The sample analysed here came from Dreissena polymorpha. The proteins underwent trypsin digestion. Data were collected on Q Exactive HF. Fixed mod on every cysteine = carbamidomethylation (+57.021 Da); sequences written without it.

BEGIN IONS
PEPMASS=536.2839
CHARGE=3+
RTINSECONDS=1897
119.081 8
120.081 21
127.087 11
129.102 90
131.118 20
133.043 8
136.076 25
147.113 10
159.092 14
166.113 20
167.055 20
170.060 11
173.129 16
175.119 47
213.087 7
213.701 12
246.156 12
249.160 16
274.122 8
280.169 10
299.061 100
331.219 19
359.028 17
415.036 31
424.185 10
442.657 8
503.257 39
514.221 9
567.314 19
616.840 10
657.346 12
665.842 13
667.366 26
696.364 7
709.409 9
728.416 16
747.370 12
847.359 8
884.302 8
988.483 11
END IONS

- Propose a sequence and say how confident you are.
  {"LCTVKPAYDIDRR": 0.99}

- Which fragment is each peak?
  133.043 -> immonium C(cam) | 136.076 -> immonium Y | 166.113 -> y2++ | 175.119 -> y1 | 274.122 -> b2 | 280.169 -> y4++ | 331.219 -> y2 | 503.257 -> y8++ | 567.314 -> y9++ | 616.840 -> y10++ | 667.366 -> y11++ | 747.370 -> y12++ | 988.483 -> y8-NH3